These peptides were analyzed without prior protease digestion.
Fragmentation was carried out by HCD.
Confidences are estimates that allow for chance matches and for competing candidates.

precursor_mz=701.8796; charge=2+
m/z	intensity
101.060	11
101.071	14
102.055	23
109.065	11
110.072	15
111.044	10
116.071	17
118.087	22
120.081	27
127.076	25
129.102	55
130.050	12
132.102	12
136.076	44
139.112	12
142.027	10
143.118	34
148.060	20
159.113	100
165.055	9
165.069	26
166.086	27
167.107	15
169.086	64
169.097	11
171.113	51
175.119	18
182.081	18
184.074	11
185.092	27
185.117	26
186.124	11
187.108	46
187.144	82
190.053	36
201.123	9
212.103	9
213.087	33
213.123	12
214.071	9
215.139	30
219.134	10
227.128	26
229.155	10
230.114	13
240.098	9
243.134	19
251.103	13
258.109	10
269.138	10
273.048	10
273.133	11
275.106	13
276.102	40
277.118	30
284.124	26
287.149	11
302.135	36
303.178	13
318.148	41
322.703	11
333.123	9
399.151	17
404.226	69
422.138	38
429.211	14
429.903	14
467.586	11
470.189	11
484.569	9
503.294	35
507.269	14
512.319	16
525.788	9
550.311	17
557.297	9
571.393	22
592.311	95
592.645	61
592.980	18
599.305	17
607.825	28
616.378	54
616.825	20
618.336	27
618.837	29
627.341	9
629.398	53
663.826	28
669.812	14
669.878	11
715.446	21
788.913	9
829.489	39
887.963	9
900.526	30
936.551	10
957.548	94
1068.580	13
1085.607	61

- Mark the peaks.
  y(9) 957.548; y(3) 404.226; y(10) 1085.607; y(5) 616.378; b(2) 171.113; b(3) 318.148; y(7) 829.489; y(4) 503.294; a(2) 143.118; y(8) 900.526; y(11)-H2O 2+ 607.825; y(6) 715.446; y(11) 2+ 616.825; y(1) 175.119; Imm-Q 101.071; y(10)-NH3 1068.580; y(2) 303.178; parent-CH4SO 2+ 669.878; internal M[+15.9949]QG 333.123

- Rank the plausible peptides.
  1. AVM[+15.9949]QGANVLVTQR - high